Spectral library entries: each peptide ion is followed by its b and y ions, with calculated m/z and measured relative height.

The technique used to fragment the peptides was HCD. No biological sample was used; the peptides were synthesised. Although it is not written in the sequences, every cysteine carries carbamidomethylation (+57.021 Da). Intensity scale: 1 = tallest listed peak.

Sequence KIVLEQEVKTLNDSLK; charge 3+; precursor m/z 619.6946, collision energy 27
147.113(0.098) y1
242.186(0.070) b2
260.197(0.023) y2
341.255(0.039) b3
347.229(0.075) y3
420.745(0.020) b7^2
509.301(0.121) y9^2
573.822(0.017) y10^2
576.299(0.044) y5
583.381(0.019) b5
637.851(0.063) y11^2
641.392(0.016) b11^2
689.383(0.048) y6
702.372(0.106) y12^2
711.440(0.025) b6
755.927(0.073) b13^2
758.914(0.269) y13^2
790.430(0.198) y7
799.443(0.036) b14^2
808.449(1.000) y14^2
840.483(0.108) b7
855.985(0.051) b15^2
864.991(0.573) y15^2
939.551(0.093) b8
1067.646(0.020) b9
1146.636(0.014) y10
1274.695(0.015) y11

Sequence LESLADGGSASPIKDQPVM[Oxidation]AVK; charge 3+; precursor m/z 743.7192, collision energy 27
147.113(0.042) y1
243.134(0.833) b2
246.181(0.030) y2
317.218(0.035) y3
330.166(0.387) b3
330.691(0.007) y6^2
443.250(0.056) b4
464.254(0.034) y4
514.287(0.051) b5
516.281(0.019) y9^2
563.322(0.010) y5
621.350(0.082) y11^2
629.314(0.041) b6
660.375(0.084) y6
664.866(0.064) y12^2
686.336(0.008) b7
700.384(0.050) y13^2
721.362(0.007) b15^2
772.411(0.108) y15^2
788.433(0.043) y7
800.922(0.426) y16^2
830.389(0.008) b9
858.435(0.670) y17^2
893.954(0.980) y18^2
903.460(0.056) y8
950.496(0.208) y19^2
994.012(1.000) y20^2
1031.555(0.030) y9
1058.533(0.108) y21^2
1241.692(0.064) y11
1328.724(0.021) y12

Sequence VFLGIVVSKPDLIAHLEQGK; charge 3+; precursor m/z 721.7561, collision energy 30
147.113(0.117) y1
204.134(0.062) y2
247.144(1.000) b2
332.193(0.083) y3
356.193(0.070) y6^2
360.228(0.125) b3
391.711(0.080) y7^2
417.250(0.263) b4
448.253(0.032) y8^2
461.235(0.088) y4
504.795(0.048) y9^2
530.334(0.171) b5
562.309(0.045) y10^2
574.320(0.106) y5
610.835(0.193) y11^2
629.402(0.074) b6
674.883(0.116) y12^2
711.378(0.154) y6
718.399(0.302) y13^2
767.933(0.440) y14^2
782.416(0.161) y7
817.467(0.769) y15^2
874.009(0.124) y16^2
902.520(0.697) y17^2
959.062(0.557) y18^2
1032.596(0.102) y19^2
1220.663(0.321) y11

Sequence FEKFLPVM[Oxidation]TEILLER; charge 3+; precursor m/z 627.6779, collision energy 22
175.119(0.081) y1
265.668(0.021) y4^2
277.118(0.194) b2
304.162(0.192) y2
322.211(0.057) y5^2
333.186(0.008) b5^2
381.713(0.366) b6^2
386.732(0.018) y6^2
405.213(0.068) b3
417.246(0.685) y3
431.247(0.212) b7^2
437.256(0.147) y7^2
504.765(0.646) b8^2
510.773(0.417) y8^2
530.330(0.784) y4
552.282(0.092) b4
555.289(0.144) b9^2
560.308(0.020) y9^2
608.834(0.981) y10^2
619.810(0.392) b10^2
643.414(1.000) y5
665.366(0.875) b5
665.376(0.875) y11^2
676.352(0.182) b11^2
732.894(0.078) b12^2
738.910(0.017) y12^2
762.419(0.039) b6
772.456(0.312) y6
789.436(0.019) b13^2
802.958(0.206) y13^2
853.957(0.010) b14^2
861.487(0.379) b7
867.479(0.061) y14^2
873.504(0.855) y7
1008.522(0.097) b8
1020.539(0.257) y8
1109.570(0.023) b9
1119.608(0.016) y9
1216.661(0.015) y10
1238.613(0.065) b10
1351.697(0.015) b11

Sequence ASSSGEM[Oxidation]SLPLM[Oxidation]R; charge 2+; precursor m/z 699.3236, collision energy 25
159.076(0.064) b2
175.119(0.057) y1
322.154(0.022) y2
532.291(1.000) y4
576.773(0.113) y10^2
620.289(0.130) y11^2
645.375(0.097) y5
663.805(0.052) y12^2
666.240(0.043) b7
732.407(0.184) y6
866.356(0.122) b9
879.443(0.103) y7
1008.485(0.054) y8
1065.507(0.103) y9
1152.539(0.042) y10

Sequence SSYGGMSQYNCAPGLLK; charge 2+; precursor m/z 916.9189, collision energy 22
147.113(0.153) y1
260.197(0.225) y2
395.156(0.061) b4
430.302(0.055) y4
452.178(0.058) b5
527.355(1.000) y5
583.218(0.087) b6
598.392(0.206) y6
670.250(0.082) b7
748.355(0.258) y14^2
758.423(0.188) y7
798.309(0.091) b8
829.887(0.454) y15^2
872.466(0.393) y8
961.372(0.105) b9
1035.529(0.375) y9
1163.588(0.243) y10
1250.620(0.518) y11
1306.483(0.287) b12
1381.660(0.116) y12
1438.682(0.099) y13
1495.703(0.125) y14
1573.641(0.093) b15

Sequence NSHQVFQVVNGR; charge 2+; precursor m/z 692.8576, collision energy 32
175.119(0.111) y1
232.140(0.089) y2
339.141(0.360) b3
346.183(0.141) y3
357.172(0.036) b6^2
445.252(0.252) y4
467.200(0.396) b4
544.320(0.165) y5
566.268(0.237) b5
592.320(0.747) y10^2
635.836(0.089) y11^2
672.379(0.250) y6
713.337(0.048) b6
819.447(1.000) y7
841.395(0.050) b7
918.516(0.869) y8
940.464(0.043) b8
1046.574(0.722) y9
1183.633(0.063) y10

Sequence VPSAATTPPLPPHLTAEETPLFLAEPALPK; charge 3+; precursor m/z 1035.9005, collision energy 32
197.128(0.169) b2
244.166(0.789) y2
355.198(0.249) b4
357.250(0.134) y3
426.235(0.259) b5
525.340(0.736) y5
628.330(0.222) b7
633.846(0.185) b13^2
654.382(0.183) y6
725.419(0.131) y7
935.520(0.184) b10
985.572(0.143) y9
1086.091(0.612) y20^2
1195.708(0.378) y11
1239.686(1.000) y23^2
1425.799(0.122) y13
1840.010(0.143) y17

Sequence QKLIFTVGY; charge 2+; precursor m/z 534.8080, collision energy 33
182.081(0.884) y1
239.103(1.000) y2
257.161(0.044) b2
338.171(0.113) y3
366.226(0.011) b6^2
370.245(0.125) b3
439.219(0.022) y4
483.329(0.079) b4
586.287(0.024) y5
630.397(0.037) b5
731.445(0.108) b6
830.513(0.075) b7
887.535(0.042) b8
940.550(0.007) y8